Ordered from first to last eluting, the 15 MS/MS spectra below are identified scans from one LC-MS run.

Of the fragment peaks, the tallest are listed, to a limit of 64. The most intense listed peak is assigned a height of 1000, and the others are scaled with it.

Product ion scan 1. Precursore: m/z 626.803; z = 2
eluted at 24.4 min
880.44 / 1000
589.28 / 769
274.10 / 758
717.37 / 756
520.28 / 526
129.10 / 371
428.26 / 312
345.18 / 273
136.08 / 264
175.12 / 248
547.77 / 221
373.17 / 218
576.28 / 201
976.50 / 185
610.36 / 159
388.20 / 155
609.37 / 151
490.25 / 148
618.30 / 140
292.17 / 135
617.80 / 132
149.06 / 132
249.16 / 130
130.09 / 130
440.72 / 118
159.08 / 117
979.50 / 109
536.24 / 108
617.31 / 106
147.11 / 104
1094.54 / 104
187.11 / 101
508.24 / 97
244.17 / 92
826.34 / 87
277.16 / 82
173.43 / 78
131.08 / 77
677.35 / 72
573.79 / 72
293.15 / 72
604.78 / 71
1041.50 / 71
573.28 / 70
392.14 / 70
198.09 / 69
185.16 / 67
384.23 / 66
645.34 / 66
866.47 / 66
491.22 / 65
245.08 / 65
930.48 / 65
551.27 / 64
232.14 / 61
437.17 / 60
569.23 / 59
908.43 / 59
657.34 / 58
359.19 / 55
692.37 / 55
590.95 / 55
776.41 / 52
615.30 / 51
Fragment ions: 175.12 is y1+ | 232.14 is y2+ | 428.26 is y4+ | 589.28 is y5+ | 717.37 is y6+ | 359.19 is y6++ | 880.44 is y7+ | 440.72 is y7++ | 979.50 is y8+ | 490.25 is y8++ | 1094.54 is y9+ | 547.77 is y9++ | 576.28 is y10++ | 159.08 is b2+ | 274.10 is b3+ | 373.17 is b4+ | 536.24 is b5+ | 131.08 is a2+ | 345.18 is a4+ | 508.24 is a5+ | 617.80 is parent-H2O++ | 292.17 is int YK | 136.08 is imm Y | 618.30 is parent-H2O++ iso1
Potential peptides:
1) TGDVYKC[+58.0055]PVGR	good

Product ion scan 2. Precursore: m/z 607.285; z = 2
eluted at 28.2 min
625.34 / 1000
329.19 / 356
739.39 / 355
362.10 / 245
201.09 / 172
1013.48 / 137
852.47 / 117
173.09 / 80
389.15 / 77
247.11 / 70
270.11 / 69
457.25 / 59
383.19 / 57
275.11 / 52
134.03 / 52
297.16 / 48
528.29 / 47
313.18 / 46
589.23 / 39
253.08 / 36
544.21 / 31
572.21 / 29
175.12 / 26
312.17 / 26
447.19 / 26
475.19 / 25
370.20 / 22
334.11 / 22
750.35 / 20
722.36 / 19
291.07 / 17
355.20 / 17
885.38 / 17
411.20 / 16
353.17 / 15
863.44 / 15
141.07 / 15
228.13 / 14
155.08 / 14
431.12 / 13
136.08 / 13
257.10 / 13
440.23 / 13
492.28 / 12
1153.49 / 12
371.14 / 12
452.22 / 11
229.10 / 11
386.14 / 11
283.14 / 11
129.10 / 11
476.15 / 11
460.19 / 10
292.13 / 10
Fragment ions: 175.12 is y1+ | 329.19 is y3+ | 457.25 is y4+ | 528.29 is y5+ | 625.34 is y6+ | 313.18 is y6++ | 739.39 is y7+ | 370.20 is y7++ | 852.47 is y8+ | 1013.48 is y9+ | 201.09 is b2+ | 362.10 is b3+ | 475.19 is b4+ | 589.23 is b5+ | 885.38 is b8+ | 312.17 is y3-NH3+ | 440.23 is y4-NH3+ | 722.36 is y7-NH3+ | 572.21 is b5-NH3+ | 173.09 is a2+ | 334.11 is a3+ | 447.19 is a4+ | 155.08 is int PG | 228.13 is int LN | 247.11 is int C[+58.0055]L-CO | 275.11 is int C[+58.0055]L | 283.14 is int NPA | 291.07 is int EC[+58.0055] | 297.16 is int PAQ | 389.15 is int C[+58.0055]LN | 411.20 is int NPAQ
Potential peptides:
1) AEC[+58.0055]LNPAQPGR	good

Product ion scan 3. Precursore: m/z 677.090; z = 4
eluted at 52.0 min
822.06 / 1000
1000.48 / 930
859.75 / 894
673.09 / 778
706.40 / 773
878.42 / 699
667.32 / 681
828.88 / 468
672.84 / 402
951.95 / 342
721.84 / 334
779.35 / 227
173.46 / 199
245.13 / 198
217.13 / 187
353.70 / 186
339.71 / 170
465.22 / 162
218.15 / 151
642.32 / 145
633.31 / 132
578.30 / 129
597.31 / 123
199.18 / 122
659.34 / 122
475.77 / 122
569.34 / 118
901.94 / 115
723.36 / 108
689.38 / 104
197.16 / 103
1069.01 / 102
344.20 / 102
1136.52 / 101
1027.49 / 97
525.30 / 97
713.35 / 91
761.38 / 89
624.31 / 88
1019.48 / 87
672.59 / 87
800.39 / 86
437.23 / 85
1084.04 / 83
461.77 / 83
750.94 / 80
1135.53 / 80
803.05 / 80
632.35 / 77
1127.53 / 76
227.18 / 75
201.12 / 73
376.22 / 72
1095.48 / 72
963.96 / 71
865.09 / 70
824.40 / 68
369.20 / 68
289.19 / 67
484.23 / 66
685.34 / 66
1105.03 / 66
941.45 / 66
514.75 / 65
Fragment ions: 218.15 is y2+ | 289.19 is y3+ | 376.22 is y4+ | 721.84 is y12++ | 779.35 is y13++ | 828.88 is y14++ | 878.42 is y15++ | 951.95 is y16++ | 1000.48 is y17++ | 667.32 is y17+++ | 1069.01 is y18++ | 803.05 is y21+++ | 822.06 is y22+++ | 859.75 is y23+++ | 569.34 is b6+ | 706.40 is b7+ | 353.70 is b7++ | 475.77 is b9++ | 525.30 is b10++ | 632.35 is b12++ | 642.32 is b17+++ | 1027.49 is b18++ | 685.34 is b18+++ | 1084.04 is b19++ | 201.12 is y2-NH3+ | 689.38 is b7-NH3+ | 672.59 is parent-H2O++++ | 672.84 is parent-NH3++++ | 217.13 is int PF-CO | 245.13 is int PF | 344.20 is int PFV | 673.09 is parent-NH3++++ iso1
Potential peptides:
1) KLGAQAHPFVVDC[+58.0055]SQREEIYSAAK	good

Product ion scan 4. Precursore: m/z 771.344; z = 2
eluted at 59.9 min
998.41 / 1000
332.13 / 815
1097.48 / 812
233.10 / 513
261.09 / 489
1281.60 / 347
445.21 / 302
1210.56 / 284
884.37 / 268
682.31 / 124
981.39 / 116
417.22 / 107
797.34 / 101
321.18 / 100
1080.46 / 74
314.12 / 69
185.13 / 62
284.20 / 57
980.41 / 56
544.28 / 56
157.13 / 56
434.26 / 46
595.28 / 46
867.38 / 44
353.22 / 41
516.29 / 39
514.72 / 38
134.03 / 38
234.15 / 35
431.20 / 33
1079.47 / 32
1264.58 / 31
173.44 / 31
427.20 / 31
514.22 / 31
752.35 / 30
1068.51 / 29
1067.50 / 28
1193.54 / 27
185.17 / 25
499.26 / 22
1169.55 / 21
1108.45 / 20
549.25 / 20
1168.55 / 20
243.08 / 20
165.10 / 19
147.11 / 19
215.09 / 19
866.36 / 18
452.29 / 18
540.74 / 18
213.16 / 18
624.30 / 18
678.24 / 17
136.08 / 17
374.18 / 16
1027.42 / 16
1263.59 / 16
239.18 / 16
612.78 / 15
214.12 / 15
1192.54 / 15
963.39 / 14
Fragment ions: 147.11 is y1+ | 234.15 is y2+ | 321.18 is y3+ | 434.26 is y4+ | 595.28 is y5+ | 682.31 is y6+ | 797.34 is y7+ | 884.37 is y8+ | 998.41 is y9+ | 1097.48 is y10+ | 549.25 is y10++ | 1210.56 is y11+ | 1281.60 is y12+ | 261.09 is b2+ | 332.13 is b3+ | 445.21 is b4+ | 544.28 is b5+ | 866.36 is y8-H2O+ | 980.41 is y9-H2O+ | 981.39 is y9-NH3+ | 1079.47 is y10-H2O+ | 1080.46 is y10-NH3+ | 540.74 is y10-NH3++ | 1193.54 is y11-NH3+ | 1263.59 is y12-H2O+ | 1264.58 is y12-NH3+ | 243.08 is b2-H2O+ | 314.12 is b3-H2O+ | 427.20 is b4-H2O+ | 134.03 is a1+ | 233.10 is a2+ | 417.22 is a4+ | 516.29 is a5+ | 157.13 is int AL-CO | 185.13 is int AL | 185.17 is int LV-CO | 213.16 is int LV | 214.12 is int VN | 284.20 is int VAL
Potential peptides:
1) C[+58.0055]VALVNSDSC[+58.0055]LSSK	good

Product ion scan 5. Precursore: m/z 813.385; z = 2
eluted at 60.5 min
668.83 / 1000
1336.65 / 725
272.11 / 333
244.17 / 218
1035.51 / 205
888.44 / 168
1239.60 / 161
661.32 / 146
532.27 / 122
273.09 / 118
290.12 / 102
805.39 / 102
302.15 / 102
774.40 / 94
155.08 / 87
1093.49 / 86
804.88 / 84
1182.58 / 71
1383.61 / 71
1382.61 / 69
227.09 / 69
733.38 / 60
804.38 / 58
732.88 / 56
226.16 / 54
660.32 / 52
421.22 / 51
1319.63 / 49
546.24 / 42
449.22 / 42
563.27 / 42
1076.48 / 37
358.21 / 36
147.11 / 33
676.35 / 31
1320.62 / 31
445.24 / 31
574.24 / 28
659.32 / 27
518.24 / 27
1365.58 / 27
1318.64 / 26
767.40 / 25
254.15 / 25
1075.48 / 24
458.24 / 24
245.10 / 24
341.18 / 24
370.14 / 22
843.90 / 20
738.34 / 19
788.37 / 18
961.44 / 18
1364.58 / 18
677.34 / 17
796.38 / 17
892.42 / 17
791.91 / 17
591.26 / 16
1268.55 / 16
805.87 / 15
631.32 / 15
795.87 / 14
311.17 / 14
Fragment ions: 147.11 is y1+ | 244.17 is y2+ | 358.21 is y3+ | 445.24 is y4+ | 532.27 is y5+ | 661.32 is y6+ | 774.40 is y7+ | 888.44 is y8+ | 1035.51 is y9+ | 1182.58 is y10+ | 1239.60 is y11+ | 1336.65 is y12+ | 668.83 is y12++ | 732.88 is y13++ | 290.12 is b2+ | 591.26 is b5+ | 1268.55 is b11+ | 1382.61 is b12+ | 226.16 is y2-H2O+ | 341.18 is y3-NH3+ | 1318.64 is y12-H2O+ | 1319.63 is y12-NH3+ | 660.32 is y12-NH3++ | 272.11 is b2-H2O+ | 273.09 is b2-NH3+ | 370.14 is b3-NH3+ | 574.24 is b5-NH3+ | 1076.48 is b9-H2O+ | 1364.58 is b12-H2O+ | 1365.58 is b12-NH3+ | 563.27 is a5+ | 804.38 is parent-H2O++ | 804.88 is parent-NH3++ | 155.08 is int PG | 302.15 is int PGF | 449.22 is int PGFF | 676.35 is int PGFFNL | 677.34 is int PGFFNL iso1 | 733.38 is y13++ iso1 | 805.39 is parent-NH3++ iso1 | 1320.62 is y12-NH3+ iso1 | 1383.61 is b12+ iso1
Potential peptides:
1) C[+58.0055]KPGFFNLESSNPK	good

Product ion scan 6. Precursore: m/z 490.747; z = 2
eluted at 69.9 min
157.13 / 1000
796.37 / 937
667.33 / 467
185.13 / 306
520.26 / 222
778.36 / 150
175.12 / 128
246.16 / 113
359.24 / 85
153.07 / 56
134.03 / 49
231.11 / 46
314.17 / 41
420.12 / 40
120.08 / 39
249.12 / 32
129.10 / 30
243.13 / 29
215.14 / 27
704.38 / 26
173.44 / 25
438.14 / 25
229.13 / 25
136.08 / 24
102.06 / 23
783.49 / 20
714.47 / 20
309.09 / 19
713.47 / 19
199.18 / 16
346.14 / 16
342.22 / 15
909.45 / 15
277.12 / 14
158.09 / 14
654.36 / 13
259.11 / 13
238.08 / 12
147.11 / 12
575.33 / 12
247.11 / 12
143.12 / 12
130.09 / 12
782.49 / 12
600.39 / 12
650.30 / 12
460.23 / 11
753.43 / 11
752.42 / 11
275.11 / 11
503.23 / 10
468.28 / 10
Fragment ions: 175.12 is y1+ | 246.16 is y2+ | 359.24 is y3+ | 520.26 is y4+ | 667.33 is y5+ | 796.37 is y6+ | 909.45 is y7+ | 185.13 is b2+ | 314.17 is b3+ | 158.09 is y1-NH3+ | 229.13 is y2-NH3+ | 342.22 is y3-NH3+ | 503.23 is y4-NH3+ | 650.30 is y5-NH3+ | 778.36 is y6-H2O+ | 157.13 is a2+ | 215.14 is int IE-CO | 243.13 is int IE | 247.11 is int C[+58.0055]I-CO | 249.12 is int EF-CO | 259.11 is int EF-H2O | 275.11 is int C[+58.0055]I | 277.12 is int EF | 309.09 is int FC[+58.0055] | 346.14 is int C[+58.0055]IA | 420.12 is int EFC[+58.0055]-H2O | 438.14 is int EFC[+58.0055] | 102.06 is imm E | 120.08 is imm F
Potential peptides:
1) AIEFC[+58.0055]IAR	good

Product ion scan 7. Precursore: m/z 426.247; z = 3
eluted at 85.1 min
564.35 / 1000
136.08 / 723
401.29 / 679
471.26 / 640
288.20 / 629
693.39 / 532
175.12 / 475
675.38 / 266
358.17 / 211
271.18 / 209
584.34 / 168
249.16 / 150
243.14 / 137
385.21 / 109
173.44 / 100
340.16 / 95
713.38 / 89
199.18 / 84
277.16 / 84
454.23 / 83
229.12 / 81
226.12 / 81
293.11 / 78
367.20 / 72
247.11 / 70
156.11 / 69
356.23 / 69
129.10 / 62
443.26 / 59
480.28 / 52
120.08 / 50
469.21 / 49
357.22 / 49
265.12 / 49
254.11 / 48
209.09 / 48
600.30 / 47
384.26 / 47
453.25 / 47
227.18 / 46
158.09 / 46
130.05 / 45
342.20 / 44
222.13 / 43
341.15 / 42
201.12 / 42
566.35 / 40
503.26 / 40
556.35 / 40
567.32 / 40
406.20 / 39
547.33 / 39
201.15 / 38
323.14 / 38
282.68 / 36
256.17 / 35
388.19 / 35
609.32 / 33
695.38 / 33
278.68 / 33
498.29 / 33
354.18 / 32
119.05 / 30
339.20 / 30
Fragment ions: 175.12 is y1+ | 288.20 is y2+ | 401.29 is y3+ | 201.15 is y3++ | 564.35 is y4+ | 282.68 is y4++ | 693.39 is y5+ | 243.14 is b2+ | 358.17 is b3+ | 471.26 is b4+ | 584.34 is b5+ | 713.38 is b6+ | 158.09 is y1-NH3+ | 271.18 is y2-NH3+ | 384.26 is y3-NH3+ | 547.33 is y4-NH3+ | 675.38 is y5-H2O+ | 226.12 is b2-NH3+ | 340.16 is b3-H2O+ | 453.25 is b4-H2O+ | 454.23 is b4-NH3+ | 567.32 is b5-NH3+ | 443.26 is a4+ | 556.35 is a5+ | 199.18 is int LL-CO | 201.12 is int DL-CO | 227.18 is int LL | 229.12 is int DL | 249.16 is int YI-CO | 265.12 is int EY-CO | 277.16 is int YI | 293.11 is int EY | 342.20 is int DLL | 357.22 is int KDL | 388.19 is int LEY-H2O | 406.20 is int LEY | 136.08 is imm Y
Potential peptides:
1) NKDLLEYIIR	firm
Backbone bonds with an ion: 8 of 9

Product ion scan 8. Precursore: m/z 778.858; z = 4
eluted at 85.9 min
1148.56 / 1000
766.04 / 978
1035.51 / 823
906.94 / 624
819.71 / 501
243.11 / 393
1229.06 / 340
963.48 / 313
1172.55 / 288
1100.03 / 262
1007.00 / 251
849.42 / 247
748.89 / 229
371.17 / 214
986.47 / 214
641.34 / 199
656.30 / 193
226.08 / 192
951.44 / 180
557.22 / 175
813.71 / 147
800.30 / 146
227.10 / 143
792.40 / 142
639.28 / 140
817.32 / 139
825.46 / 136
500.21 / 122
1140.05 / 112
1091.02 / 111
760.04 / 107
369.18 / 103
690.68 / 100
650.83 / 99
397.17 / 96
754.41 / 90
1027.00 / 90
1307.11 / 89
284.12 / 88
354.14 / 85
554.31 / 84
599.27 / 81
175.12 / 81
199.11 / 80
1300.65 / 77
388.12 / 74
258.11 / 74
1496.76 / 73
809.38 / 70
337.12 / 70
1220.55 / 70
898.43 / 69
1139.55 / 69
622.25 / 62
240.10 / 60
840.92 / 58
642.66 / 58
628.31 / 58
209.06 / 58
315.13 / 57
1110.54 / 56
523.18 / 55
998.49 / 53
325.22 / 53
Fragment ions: 175.12 is y1+ | 554.31 is y4+ | 641.34 is y5+ | 825.46 is y7+ | 986.47 is y8+ | 1172.55 is y9+ | 1300.65 is y10+ | 650.83 is y10++ | 1496.76 is y12+ | 748.89 is y12++ | 792.40 is y13++ | 849.42 is y14++ | 906.94 is y15++ | 963.48 is y16++ | 642.66 is y16+++ | 1007.00 is y17++ | 1035.51 is y18++ | 690.68 is y18+++ | 1100.03 is y19++ | 1148.56 is y20++ | 766.04 is y20+++ | 1229.06 is y21++ | 819.71 is y21+++ | 1307.11 is y23++ | 243.11 is b2+ | 371.17 is b3+ | 500.21 is b4+ | 656.30 is b6+ | 817.32 is b7+ | 840.92 is y14-NH3++ | 898.43 is y15-NH3++ | 998.49 is y17-NH3++ | 1027.00 is y18-NH3++ | 1091.02 is y19-H2O++ | 1139.55 is y20-H2O++ | 1140.05 is y20-NH3++ | 1220.55 is y21-NH3++ | 226.08 is b2-NH3+ | 354.14 is b3-NH3+ | 639.28 is b6-NH3+ | 628.31 is a6+ | 199.11 is int PE-CO | 227.10 is int PE | 240.10 is int QE-H2O | 258.11 is int QE | 284.12 is int PEG | 315.13 is int QEG | 325.22 is int PVK | 388.12 is int C[+58.0055]PE | 599.27 is int PEGSID
Potential peptides:
1) NQQEGVC[+58.0055]PEGSIDNSPVKWC[+58.0055]ALSHLER	good

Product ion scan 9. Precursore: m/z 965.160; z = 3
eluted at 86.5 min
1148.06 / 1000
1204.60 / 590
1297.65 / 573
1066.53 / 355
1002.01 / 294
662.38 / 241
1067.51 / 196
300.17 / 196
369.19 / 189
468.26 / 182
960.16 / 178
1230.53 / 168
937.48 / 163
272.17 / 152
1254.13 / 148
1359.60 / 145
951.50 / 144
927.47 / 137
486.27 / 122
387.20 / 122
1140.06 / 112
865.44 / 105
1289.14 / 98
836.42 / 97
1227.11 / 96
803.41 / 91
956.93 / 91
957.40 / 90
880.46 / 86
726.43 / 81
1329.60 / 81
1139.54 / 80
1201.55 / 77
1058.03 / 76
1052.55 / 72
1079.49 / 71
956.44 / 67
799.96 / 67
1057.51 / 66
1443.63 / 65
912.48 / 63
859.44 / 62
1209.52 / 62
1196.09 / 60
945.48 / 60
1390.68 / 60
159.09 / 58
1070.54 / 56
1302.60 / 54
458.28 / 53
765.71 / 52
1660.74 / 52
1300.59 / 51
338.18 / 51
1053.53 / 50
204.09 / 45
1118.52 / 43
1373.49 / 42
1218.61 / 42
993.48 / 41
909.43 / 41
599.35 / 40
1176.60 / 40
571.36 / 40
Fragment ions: 662.38 is y12++ | 726.43 is y13++ | 799.96 is y14++ | 880.46 is y15++ | 937.48 is y16++ | 1002.01 is y17++ | 1066.53 is y18++ | 1148.06 is y19++ | 1204.60 is y20++ | 1254.13 is y21++ | 836.42 is y21+++ | 1297.65 is y22++ | 865.44 is y22+++ | 1390.68 is y23++ | 927.47 is y23+++ | 300.17 is b2+ | 387.20 is b3+ | 486.27 is b4+ | 599.35 is b5+ | 1196.09 is b19++ | 993.48 is y17-NH3++ | 1057.51 is y18-H2O++ | 1058.03 is y18-NH3++ | 1139.54 is y19-NH3++ | 1289.14 is y22-NH3++ | 369.19 is b3-H2O+ | 468.26 is b4-H2O+ | 272.17 is a2+ | 571.36 is a5+ | 159.09 is imm W
Potential peptides:
1) IWSVIYEENC[+58.0055]FKPQTIQRPLASGR	good

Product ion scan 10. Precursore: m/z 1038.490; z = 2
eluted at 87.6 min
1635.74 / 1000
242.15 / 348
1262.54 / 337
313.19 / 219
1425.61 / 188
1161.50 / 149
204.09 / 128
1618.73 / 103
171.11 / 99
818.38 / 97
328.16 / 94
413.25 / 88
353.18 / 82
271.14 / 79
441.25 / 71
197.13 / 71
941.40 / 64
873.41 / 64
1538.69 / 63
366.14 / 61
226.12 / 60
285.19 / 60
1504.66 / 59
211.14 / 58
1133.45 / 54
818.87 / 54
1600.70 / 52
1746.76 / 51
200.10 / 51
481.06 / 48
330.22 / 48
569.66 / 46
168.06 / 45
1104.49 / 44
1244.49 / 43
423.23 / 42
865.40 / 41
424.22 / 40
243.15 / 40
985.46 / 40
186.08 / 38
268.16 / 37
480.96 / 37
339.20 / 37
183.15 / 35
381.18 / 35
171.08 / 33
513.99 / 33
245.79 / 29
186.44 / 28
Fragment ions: 941.40 is y7+ | 1104.49 is y8+ | 1161.50 is y9+ | 1262.54 is y10+ | 1425.61 is y11+ | 1538.69 is y12+ | 1635.74 is y13+ | 818.38 is y13++ | 171.11 is b2+ | 242.15 is b3+ | 313.19 is b4+ | 441.25 is b5+ | 1618.73 is y13-NH3+ | 1746.76 is y14-NH3+ | 873.41 is y14-H2O++ | 423.23 is b5-H2O+ | 424.22 is b5-NH3+ | 285.19 is a4+ | 413.25 is a5+ | 183.15 is int PL-CO | 200.10 is int AQ | 211.14 is int PL | 226.12 is int QP | 243.15 is int NK | 271.14 is int AAQ | 339.20 is int QPL | 818.87 is y13++ iso1
Potential peptides:
1) GIAAQPLYTGYC[+58.0055]NYENKI	good

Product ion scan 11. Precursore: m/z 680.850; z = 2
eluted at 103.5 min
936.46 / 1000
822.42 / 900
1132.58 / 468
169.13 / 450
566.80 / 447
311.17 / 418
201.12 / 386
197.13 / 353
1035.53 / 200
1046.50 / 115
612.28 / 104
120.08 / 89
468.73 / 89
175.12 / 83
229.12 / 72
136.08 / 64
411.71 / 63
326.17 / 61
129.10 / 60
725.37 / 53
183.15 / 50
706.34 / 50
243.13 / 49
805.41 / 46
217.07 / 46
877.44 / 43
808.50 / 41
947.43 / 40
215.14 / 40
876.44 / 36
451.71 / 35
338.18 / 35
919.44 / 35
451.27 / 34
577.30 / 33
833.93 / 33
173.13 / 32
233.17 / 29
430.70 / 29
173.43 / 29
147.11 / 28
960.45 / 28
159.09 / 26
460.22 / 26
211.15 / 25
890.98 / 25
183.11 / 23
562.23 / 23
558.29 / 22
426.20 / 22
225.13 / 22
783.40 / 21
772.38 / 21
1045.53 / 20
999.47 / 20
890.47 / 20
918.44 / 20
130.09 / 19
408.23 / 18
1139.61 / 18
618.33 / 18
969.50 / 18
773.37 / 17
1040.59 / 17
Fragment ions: 175.12 is y1+ | 338.18 is y2+ | 451.27 is y3+ | 612.28 is y4+ | 725.37 is y5+ | 822.42 is y6+ | 411.71 is y6++ | 936.46 is y7+ | 468.73 is y7++ | 1035.53 is y8+ | 1132.58 is y9+ | 566.80 is y9++ | 229.12 is b2+ | 326.17 is b3+ | 919.44 is y7-NH3+ | 460.22 is y7-NH3++ | 558.29 is y9-NH3++ | 618.33 is b6-H2O+ | 201.12 is a2+ | 169.13 is int PV-CO | 183.15 is int IP-CO | 197.13 is int PV | 211.15 is int IP | 311.17 is int PVN | 408.23 is int PVNP | 136.08 is imm Y
Potential peptides:
1) DIPVNPLC[+58.0055]IYR	good

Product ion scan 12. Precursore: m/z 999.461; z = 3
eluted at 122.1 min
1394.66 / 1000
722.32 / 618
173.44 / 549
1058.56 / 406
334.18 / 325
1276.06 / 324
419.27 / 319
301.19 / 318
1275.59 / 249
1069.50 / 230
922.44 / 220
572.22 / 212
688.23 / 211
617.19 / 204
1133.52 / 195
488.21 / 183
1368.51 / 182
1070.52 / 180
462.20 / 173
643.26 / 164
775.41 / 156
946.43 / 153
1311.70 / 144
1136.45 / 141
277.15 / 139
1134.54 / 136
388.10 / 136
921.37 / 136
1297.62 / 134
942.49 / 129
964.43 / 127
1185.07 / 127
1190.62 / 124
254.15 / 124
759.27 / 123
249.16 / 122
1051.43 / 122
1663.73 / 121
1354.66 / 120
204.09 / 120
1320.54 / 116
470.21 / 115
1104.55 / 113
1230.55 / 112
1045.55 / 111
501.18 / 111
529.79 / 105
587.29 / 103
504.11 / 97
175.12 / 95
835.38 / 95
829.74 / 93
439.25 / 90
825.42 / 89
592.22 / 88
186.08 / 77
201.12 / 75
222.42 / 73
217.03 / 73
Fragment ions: 301.19 is y3+ | 462.20 is y4+ | 722.32 is y6+ | 922.44 is y8+ | 1069.50 is y9+ | 277.15 is b2+ | 334.18 is b3+ | 964.43 is b17++ | 249.16 is a2+ | 1070.52 is y9+ iso1
Potential peptides:
1) YLGIPGDKEYC[+58.0055]ISSDDLFSLPYC[+58.0055]PGK	good

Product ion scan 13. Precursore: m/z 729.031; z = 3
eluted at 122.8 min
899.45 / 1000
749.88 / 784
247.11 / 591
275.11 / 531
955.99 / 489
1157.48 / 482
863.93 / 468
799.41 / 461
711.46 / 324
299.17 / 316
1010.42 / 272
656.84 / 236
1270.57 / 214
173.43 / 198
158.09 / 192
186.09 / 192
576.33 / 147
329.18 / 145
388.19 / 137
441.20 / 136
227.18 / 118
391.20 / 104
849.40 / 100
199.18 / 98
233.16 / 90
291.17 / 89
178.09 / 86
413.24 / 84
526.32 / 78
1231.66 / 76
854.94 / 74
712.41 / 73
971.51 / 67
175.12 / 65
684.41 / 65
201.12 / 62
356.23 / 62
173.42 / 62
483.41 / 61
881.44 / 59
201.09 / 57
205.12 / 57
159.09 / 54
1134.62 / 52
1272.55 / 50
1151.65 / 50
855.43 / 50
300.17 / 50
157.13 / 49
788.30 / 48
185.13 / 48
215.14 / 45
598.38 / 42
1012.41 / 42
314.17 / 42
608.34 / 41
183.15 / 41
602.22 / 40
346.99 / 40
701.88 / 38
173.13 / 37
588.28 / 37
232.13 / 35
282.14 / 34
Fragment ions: 175.12 is y1+ | 598.38 is y5+ | 711.46 is y6+ | 356.23 is y6++ | 1151.65 is y10+ | 576.33 is y10++ | 656.84 is y11++ | 749.88 is y12++ | 799.41 is y13++ | 863.93 is y14++ | 899.45 is y15++ | 955.99 is y16++ | 275.11 is b2+ | 388.19 is b3+ | 158.09 is y1-NH3+ | 1134.62 is y10-NH3+ | 247.11 is a2+ | 157.13 is int IA-CO | 185.13 is int IA | 199.18 is int LI-CO | 201.09 is int AE | 227.18 is int LI | 314.17 is int IAE | 413.24 is int IAEV | 441.20 is int PEVD | 159.09 is imm W
Potential peptides:
1) C[+58.0055]LIAEVWC[+58.0055]PEVDLPGLRR	good

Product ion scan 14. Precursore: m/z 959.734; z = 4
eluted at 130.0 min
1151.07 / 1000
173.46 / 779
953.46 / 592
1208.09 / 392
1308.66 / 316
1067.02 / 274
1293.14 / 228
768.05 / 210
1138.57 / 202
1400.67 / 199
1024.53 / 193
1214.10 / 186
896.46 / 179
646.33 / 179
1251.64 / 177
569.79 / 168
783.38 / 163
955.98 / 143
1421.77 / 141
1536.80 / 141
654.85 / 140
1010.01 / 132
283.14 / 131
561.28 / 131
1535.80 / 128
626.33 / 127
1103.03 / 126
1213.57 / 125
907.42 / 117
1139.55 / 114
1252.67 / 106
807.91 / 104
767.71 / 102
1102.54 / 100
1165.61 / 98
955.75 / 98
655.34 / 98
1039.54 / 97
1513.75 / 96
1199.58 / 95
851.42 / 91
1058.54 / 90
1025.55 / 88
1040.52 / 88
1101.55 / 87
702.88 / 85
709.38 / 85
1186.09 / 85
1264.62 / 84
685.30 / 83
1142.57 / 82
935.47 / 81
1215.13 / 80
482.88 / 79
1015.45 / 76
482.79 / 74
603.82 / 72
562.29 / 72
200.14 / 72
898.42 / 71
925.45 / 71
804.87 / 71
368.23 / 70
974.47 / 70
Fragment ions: 562.29 is y4+ | 709.38 is y5+ | 1039.54 is y8+ | 1400.67 is y11+ | 1513.75 is y12+ | 807.91 is y13++ | 851.42 is y14++ | 953.46 is y16++ | 1010.01 is y17++ | 1067.02 is y18++ | 1102.54 is y19++ | 1151.07 is y20++ | 767.71 is y20+++ | 1208.09 is y21++ | 1264.62 is y22++ | 1293.14 is y23++ | 655.34 is b5+ | 783.38 is b6+ | 896.46 is b7+ | 1024.53 is b8+ | 1138.57 is b9+ | 569.79 is b9++ | 1251.64 is b10+ | 626.33 is b10++ | 1308.66 is b11+ | 654.85 is b11++ | 1421.77 is b12+ | 1535.80 is b13+ | 935.47 is y7-NH3+ | 1058.54 is y18-NH3++ | 1142.57 is y20-NH3++ | 1199.58 is y21-NH3++ | 561.28 is b9-NH3++ | 646.33 is b11-NH3++ | 702.88 is b12-NH3++ | 283.14 is int NPA | 768.05 is y20+++ iso1 | 1536.80 is b13+ iso1
Potential peptides:
1) FQEHLQLQNLGINPANIGFSTLTMESDKFIC[+58.0055]IR	good

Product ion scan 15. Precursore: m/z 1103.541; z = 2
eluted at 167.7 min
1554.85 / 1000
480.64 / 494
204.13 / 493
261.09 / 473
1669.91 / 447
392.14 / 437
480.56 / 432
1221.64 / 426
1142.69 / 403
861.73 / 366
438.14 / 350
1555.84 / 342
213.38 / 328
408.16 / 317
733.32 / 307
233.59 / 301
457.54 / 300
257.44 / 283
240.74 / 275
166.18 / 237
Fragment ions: 204.13 is y2+ | 1142.69 is y10+ | 1554.85 is y13+ | 1669.91 is y14+ | 261.09 is b2+ | 408.16 is b3+ | 392.14 is int FED | 438.14 is int C[+58.0055]FE | 1555.84 is y13+ iso1
Potential peptides:
1) VC[+58.0055]FEDPEWEQLITQLLGK	good

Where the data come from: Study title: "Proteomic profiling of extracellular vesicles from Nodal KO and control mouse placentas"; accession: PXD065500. Sampled organism(s): Mus musculus. Recorded for this sample: material: placental extracellular vesicles; time: embryonic day 10.5; extract: size exclusion chromatography EVs, gel band. The enzyme used for digestion was trypsin. The instrument used was Orbitrap Fusion.